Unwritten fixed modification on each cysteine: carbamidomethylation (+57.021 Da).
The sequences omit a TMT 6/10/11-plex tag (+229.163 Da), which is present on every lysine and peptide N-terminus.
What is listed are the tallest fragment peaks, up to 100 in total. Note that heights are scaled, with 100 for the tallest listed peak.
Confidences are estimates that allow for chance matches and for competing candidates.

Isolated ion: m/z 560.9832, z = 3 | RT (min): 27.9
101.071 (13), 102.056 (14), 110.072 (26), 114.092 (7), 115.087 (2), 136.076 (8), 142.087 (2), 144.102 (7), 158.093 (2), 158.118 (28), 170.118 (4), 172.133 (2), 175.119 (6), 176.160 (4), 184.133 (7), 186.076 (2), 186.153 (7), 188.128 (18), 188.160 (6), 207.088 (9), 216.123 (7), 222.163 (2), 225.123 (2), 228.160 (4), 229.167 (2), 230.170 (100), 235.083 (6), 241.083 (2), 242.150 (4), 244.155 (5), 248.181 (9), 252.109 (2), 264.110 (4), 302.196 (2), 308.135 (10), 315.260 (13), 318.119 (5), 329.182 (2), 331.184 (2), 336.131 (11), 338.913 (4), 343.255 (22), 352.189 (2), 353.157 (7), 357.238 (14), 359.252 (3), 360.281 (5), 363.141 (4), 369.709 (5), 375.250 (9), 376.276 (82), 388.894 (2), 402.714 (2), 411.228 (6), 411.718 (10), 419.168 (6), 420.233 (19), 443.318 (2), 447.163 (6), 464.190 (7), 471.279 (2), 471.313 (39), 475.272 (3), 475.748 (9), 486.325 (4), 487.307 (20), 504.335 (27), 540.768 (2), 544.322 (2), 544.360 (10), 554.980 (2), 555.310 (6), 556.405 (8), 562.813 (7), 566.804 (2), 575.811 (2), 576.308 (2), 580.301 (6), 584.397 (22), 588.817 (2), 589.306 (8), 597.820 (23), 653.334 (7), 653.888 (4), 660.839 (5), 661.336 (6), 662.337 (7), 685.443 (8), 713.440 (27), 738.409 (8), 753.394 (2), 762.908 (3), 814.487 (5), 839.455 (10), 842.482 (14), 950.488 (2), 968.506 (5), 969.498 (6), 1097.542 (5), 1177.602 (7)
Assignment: LQLEETD(-h2o)HQK
Certainty: fairly high
Calculated monoisotopic mass: 1679.9248 Da
Bond coverage: 8 of 9
Protein match: Plectin (Plec, Q9QXS1)
Protein positions: 2338-2347
Neutral mass: 1679.928 Da
Peak annotations: 230.170 is whole tag | 376.276 is y1+ | 471.313 is b2+ | 713.440 is b4+ | 504.335 is y2+ | 110.072 is imm H | 584.397 is b3+ | 343.255 is b1+ | 487.307 is y2-NH3+ | 420.233 is y5++ | 102.056 is imm E | 842.482 is b5+ | 101.071 is imm Q | 315.260 is a1+ | 336.131 is int. TD(-h2o)H | 411.718 is y5-NH3++ | 839.455 is y5+ | 207.088 is int. D(-h2o)H-CO | 475.748 is y6-H2O++ | 589.306 is b8++ | 556.405 is a3+ | 738.409 is y4+ | 685.443 is a4+ | 1177.602 is b8+ | 653.334 is b9++ | 464.190 is int. TD(-h2o)HQ | 661.336 is y9-NH3++ | 235.083 is int. D(-h2o)H | 555.310 is parent-NH3+++ | 411.228 is y5-H2O++ | 580.301 is b8-H2O++ | 968.506 is y6+ | 369.709 is y4++ | 1097.542 is y7+ | 318.119 is int. TD(-h2o)H-H2O | 814.487 is a5+ | 244.155 is y2-NH3++ | 660.839 is y9-H2O++ | 363.141 is int. D(-h2o)HQ | 486.325 is y2-H2O+ | 242.150 is int. QL | 359.252 is y1-NH3+ | 950.488 is y6-H2O+ | 554.980 is parent-H2O+++ | 443.318 is a2+

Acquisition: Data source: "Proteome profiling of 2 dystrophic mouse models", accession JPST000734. Taxon: Mus musculus. The sample: strain: C57BL/6 background; material: tibialis anterior muscle; health: mixed: healthy and Duchenne muscular dystrophy models; time: 16 weeks of age; multiplexed genotypes: wild type, mdx, mdx52 (3 mice each); fraction: IEF fraction 61. Proteins were cut into peptides with trypsin. MS instrument: Q Exactive | fragmentation: HCD.